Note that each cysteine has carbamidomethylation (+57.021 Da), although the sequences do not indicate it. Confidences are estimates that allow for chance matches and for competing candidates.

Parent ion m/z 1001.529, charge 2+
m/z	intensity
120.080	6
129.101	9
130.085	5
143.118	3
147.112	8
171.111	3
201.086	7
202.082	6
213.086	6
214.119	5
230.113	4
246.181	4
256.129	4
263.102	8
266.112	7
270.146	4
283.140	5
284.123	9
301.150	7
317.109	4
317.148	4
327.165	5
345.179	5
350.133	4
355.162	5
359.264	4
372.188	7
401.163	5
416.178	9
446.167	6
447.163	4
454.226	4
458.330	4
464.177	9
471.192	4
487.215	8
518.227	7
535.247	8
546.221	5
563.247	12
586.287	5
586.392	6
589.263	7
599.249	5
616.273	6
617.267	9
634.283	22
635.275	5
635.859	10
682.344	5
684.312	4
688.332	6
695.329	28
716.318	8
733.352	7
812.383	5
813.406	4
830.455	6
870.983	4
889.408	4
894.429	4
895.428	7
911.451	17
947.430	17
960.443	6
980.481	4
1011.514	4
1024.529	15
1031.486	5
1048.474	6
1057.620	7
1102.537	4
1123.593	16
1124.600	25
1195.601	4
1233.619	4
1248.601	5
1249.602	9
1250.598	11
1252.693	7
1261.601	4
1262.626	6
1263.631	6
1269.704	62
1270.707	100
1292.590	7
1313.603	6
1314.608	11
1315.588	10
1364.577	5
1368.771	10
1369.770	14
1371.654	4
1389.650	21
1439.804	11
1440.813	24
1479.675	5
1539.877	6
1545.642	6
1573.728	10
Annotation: [(1269.704, "y11"), (634.283, "b6"), (1369.770, "y12 13C"), (563.247, "b5"), (1439.804, "y13"), (1368.771, "y12"), (416.178, "int. DSNV"), (464.177, "b4"), (129.101, "y1-H2O"), (535.247, "a5"), (263.102, "b2"), (147.112, "y1"), (716.318, "b7-NH3"), (1057.620, "y9"), (301.150, "int. SNV"), (733.352, "b7"), (372.188, "int. SNVA"), (830.455, "y7"), (446.167, "b4-H2O"), (586.392, "y5"), (120.080, "immonium F"), (616.273, "b6-H2O"), (546.221, "b5-NH3"), (283.140, "int. SNV-H2O"), (812.383, "b8-H2O"), (130.085, "y1-NH3"), (246.181, "y2"), (359.264, "y3"), (317.109, "int. DSN"), (350.133, "b3"), (458.330, "y4")]
Assignment: FDSNVAVPDVKEDQVLVK, 99%
Explained intensity: 32%
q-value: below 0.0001
From protein: Enoyl reductase (ER) domain-containing protein (KIW84_043701, A0A9D4XEI3)
Residues: 96-113

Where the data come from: Sample organism: Lathyrus oleraceus. Sample conditions: material: chloroplast membrane fraction; extract: sucrose gradient membrane fraction, in-gel tryptic digest. The peptides result from digestion with trypsin. What were the spectra measured on? Orbitrap Eclipse.